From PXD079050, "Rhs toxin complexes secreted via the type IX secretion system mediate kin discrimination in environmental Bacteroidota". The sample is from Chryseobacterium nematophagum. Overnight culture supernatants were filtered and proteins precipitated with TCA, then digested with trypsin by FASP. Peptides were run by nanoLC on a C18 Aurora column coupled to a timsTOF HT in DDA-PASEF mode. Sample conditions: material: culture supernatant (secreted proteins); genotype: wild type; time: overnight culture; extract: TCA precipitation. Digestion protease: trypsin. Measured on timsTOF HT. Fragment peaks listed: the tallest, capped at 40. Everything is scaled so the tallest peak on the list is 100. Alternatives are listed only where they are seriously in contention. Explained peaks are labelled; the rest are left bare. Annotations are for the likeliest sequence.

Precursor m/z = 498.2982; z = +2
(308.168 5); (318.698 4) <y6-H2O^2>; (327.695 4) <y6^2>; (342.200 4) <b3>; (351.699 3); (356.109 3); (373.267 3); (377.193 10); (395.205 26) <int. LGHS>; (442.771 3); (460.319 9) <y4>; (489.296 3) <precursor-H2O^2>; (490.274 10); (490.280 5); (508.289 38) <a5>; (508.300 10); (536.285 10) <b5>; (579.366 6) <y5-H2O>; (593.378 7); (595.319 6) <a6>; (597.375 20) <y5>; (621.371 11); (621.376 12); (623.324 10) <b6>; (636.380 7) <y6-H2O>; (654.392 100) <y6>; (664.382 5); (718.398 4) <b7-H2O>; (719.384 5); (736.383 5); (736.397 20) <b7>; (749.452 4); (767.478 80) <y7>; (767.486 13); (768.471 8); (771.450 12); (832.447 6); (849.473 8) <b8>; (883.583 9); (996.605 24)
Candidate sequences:
1. DLLGHSLIK	firm
Mods: none | Formula: C45H78N12O13 | Monoisotopic mass: 994.5811 Da | Intensity explained: 67% | Backbone bonds with an ion: 7 of 8 | Observed mass: 994.582 Da